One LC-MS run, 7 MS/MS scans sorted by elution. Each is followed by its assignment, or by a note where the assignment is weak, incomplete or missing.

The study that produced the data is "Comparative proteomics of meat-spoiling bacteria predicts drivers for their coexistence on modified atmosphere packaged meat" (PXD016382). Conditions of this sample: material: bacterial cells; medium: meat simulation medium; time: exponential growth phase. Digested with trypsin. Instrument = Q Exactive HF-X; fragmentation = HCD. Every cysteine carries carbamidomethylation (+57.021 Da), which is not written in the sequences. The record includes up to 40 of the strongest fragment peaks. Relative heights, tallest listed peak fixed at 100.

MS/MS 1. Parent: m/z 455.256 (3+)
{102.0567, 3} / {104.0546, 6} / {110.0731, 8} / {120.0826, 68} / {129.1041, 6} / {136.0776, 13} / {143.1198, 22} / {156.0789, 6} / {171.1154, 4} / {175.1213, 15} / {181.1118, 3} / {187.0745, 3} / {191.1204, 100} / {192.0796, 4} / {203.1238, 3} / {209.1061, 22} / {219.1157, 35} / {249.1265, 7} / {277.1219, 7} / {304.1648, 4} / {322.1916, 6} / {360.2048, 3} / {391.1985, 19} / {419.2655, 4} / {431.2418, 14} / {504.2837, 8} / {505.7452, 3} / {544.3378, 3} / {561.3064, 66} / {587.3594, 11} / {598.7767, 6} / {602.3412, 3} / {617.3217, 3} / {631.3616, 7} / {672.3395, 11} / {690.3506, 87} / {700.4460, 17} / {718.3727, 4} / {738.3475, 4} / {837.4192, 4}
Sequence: VKDVYQSIANAR - probable, 90%
Residues whose order the peaks leave open: V1-Q6, S7-I8, N10-A11
Assigned peaks: Imm-Y at 136.08, y1 at 175.12, y3 at 360.20, y4 at 431.24, y6 at 631.36

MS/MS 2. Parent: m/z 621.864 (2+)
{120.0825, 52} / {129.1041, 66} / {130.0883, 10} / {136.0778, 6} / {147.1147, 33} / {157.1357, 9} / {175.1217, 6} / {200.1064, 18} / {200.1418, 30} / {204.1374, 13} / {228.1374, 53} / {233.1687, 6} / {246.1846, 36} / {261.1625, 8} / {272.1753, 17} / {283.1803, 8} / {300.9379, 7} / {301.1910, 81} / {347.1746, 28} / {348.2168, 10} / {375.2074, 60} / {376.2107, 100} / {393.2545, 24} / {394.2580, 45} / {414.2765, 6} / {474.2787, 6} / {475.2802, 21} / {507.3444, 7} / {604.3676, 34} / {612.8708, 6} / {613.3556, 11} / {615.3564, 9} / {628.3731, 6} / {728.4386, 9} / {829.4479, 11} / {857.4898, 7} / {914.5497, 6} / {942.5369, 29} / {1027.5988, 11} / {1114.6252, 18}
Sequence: KSGLEISNLPGK - confident, 99%
Residues whose order the peaks leave open: G3-L4, S7-N8
Assigned peaks: y1-H2O at 129.10, y1-NH3 at 130.09, y1 at 147.11, y2 at 204.14, y3-H2O at 283.18, y3 at 301.19, y4 at 414.28, precursor-NH3 2+ at 613.36, y6 at 615.36, b6 at 628.37, y7 at 728.44, b8 at 829.45, y8 at 857.49, b9 at 942.54, y10 at 1027.60, y11 at 1114.63

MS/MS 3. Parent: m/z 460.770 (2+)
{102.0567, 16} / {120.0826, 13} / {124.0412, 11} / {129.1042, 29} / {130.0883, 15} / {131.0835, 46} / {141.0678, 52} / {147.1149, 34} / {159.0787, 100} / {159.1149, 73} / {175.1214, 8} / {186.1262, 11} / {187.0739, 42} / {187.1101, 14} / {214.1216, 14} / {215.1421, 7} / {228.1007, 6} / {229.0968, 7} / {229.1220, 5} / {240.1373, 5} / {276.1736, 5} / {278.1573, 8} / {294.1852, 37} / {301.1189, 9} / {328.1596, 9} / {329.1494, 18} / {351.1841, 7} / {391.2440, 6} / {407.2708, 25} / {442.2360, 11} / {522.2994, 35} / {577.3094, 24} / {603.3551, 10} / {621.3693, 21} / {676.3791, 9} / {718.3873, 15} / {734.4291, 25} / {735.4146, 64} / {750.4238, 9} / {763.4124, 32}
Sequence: SVNNVLFK - probable, 95%
Residues whose order the peaks leave open: S1-V2, N3-V5
Assigned peaks: Imm-F at 120.08, y1-H2O at 129.10, y1-NH3 at 130.09, y1 at 147.11, a2 at 159.11, b2 at 187.11, y2-H2O at 276.17, y2 at 294.19, y3 at 407.27, y5-NH3 at 603.36, y6 at 734.43
Probable co-eluting peptide: SASVADLMK [z=2] - b2 at 159.08, y2 at 278.16, y3 at 391.24, y5 at 577.31, y6 at 676.38, y7 at 763.41

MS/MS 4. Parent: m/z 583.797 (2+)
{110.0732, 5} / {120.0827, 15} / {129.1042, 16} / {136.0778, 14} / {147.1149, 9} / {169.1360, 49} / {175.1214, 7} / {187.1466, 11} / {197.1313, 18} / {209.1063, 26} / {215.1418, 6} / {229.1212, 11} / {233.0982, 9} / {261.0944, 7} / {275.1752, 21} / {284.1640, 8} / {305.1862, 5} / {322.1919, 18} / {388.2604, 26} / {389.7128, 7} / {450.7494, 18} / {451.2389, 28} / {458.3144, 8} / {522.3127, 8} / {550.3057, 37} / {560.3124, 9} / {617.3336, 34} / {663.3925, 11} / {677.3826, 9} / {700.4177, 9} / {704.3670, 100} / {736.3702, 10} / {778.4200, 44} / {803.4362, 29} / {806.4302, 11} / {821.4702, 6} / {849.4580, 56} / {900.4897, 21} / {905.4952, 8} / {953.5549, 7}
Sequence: QDLNDYLTGK - possible, 55%; or EMVENFIQR isolated at M+1 - unlikely, 10%; or other - unlikely, 35%
Assigned peaks, taking the likeliest candidate: Imm-Y at 136.08, y1 at 147.11, y3 at 305.19

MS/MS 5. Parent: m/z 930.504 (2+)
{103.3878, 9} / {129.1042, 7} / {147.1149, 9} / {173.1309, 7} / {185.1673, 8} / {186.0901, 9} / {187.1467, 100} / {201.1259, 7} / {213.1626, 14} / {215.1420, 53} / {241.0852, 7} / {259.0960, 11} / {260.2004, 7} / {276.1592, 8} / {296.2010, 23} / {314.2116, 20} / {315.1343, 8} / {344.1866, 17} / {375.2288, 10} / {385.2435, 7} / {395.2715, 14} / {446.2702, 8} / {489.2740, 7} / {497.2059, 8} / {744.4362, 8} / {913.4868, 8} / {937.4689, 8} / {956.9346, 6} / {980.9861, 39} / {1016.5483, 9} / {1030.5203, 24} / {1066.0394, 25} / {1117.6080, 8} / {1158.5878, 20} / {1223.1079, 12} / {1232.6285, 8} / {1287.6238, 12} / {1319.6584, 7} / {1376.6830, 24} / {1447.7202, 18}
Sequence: VLTVAGSDTSGGAGLQADLK - confident, 99%
Taxon: Carnobacterium divergens
Residues whose order the peaks leave open: V1-L2, S10-A13, G14-Q16
Assigned peaks: y1-H2O at 129.10, y1 at 147.11, a2 at 185.17, internal GGA at 186.09, b2 at 213.16, y2 at 260.20, b3-H2O at 296.20, b3 at 314.21, internal QAD at 315.13, y3 at 375.23, b4-H2O at 395.27, y4 at 446.27, y7 at 744.44, y11 at 1016.55, y12 at 1117.61, y13 at 1232.63, y14 at 1319.66, y15 at 1376.68, y16 at 1447.72

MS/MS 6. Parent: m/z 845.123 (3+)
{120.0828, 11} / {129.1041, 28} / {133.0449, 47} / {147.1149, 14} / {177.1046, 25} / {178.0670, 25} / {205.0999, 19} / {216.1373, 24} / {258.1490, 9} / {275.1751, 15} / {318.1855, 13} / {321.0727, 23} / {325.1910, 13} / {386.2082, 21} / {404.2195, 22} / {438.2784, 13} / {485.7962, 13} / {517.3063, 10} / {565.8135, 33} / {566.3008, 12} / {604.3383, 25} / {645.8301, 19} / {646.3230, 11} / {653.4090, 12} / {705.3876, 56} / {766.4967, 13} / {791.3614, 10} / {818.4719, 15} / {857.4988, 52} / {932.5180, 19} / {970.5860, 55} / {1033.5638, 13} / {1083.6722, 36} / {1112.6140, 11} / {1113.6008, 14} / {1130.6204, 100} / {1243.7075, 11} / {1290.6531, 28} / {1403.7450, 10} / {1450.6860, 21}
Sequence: GFLSKPNILICCPTNITSIEQK - confident, 99%
Residues whose order the peaks leave open: G1-F2, S4-I8
Assigned peaks: Imm-F at 120.08, y1-H2O at 129.10, Imm-C(cam) at 133.04, y1 at 147.11, a2 at 177.10, b2 at 205.10, internal SK at 216.14, y2-NH3 at 258.15, y2 at 275.18, b3 at 318.19, internal CC at 321.07, internal PNI at 325.19, y3-H2O at 386.21, y3 at 404.22, internal PNIL at 438.28, b9 2+ at 485.80, y4 at 517.31, y10 2+ at 565.81, y5 at 604.34, y11 2+ at 645.83, y6 at 705.39, y7 at 818.47, b8 at 857.50, y8 at 932.52, b9 at 970.59, y9 at 1033.56, b10 at 1083.67, y10-H2O at 1112.61, y10-NH3 at 1113.60, y10 at 1130.62, b11 at 1243.71, y11 at 1290.65, b12 at 1403.75, y12 at 1450.69

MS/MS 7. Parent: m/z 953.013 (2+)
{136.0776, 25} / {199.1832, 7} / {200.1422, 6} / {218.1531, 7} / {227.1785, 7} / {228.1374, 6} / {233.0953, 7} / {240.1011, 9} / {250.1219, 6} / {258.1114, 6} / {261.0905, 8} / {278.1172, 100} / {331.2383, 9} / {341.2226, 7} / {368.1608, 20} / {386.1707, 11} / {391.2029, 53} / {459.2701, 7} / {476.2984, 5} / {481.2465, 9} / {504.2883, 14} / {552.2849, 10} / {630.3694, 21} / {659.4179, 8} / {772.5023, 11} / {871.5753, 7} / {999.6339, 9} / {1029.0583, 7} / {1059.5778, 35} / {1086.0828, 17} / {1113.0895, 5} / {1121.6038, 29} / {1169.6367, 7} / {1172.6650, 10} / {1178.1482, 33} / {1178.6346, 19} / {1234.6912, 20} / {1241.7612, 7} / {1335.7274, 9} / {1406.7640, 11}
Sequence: EQQIAYLPNAFPISWK - probable, 90%
Taxon: Carnobacterium divergens
Residues whose order the peaks leave open: E1-Q2, P8-F11, P12-K16
Assigned peaks: Imm-Y at 136.08, b2-H2O at 240.10, b2 at 258.11, b3-H2O at 368.16, b3 at 386.17, b4-H2O at 481.25, b5-H2O at 552.28, y5 at 630.37, y9 at 1059.58, y10 at 1172.67, y11 at 1335.73, y12 at 1406.76